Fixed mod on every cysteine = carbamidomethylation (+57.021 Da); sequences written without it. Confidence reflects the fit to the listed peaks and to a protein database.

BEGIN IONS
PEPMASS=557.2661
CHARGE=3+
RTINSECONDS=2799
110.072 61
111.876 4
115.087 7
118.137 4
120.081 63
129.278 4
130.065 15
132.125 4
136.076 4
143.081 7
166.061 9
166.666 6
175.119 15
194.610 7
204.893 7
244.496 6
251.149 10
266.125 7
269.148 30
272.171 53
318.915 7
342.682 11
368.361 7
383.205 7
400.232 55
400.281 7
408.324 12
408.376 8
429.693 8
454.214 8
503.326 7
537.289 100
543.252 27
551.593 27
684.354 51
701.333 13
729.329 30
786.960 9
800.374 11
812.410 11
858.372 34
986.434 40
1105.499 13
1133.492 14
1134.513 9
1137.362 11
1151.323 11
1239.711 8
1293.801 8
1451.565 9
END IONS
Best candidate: AAERDWEQFHQPR
Estimated probability: 99%
Mods: none; Molecular formula: C73H104N24O22; Calculated mass: 1668.7757 Da; Mass error: +0.5 ppm; Protein match: dCTP pyrophosphatase 1 (DCTPP1, Q9H773); Protein's organism: Homo sapiens; Order taken from the database: E3-D5
Peaks accounted for: [(110.072, "imm(H)"), (115.087, "a2"), (120.081, "imm(F)"), (143.081, "b2"), (175.119, "y1"), (266.125, "int(HQ)"), (269.148, "y4++"), (272.171, "y2"), (342.682, "y5++"), (383.205, "y3-NH3"), (400.232, "y3"), (429.693, "b7++"), (537.289, "y4"), (543.252, "b5"), (551.593, "precursor-NH3+++"), (684.354, "y5"), (701.333, "a6"), (729.329, "b6"), (812.410, "y6"), (858.372, "b7"), (986.434, "b8"), (1105.499, "a9"), (1133.492, "b9")]

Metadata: Sample organism: Homo sapiens. Fragmentation type: HCD.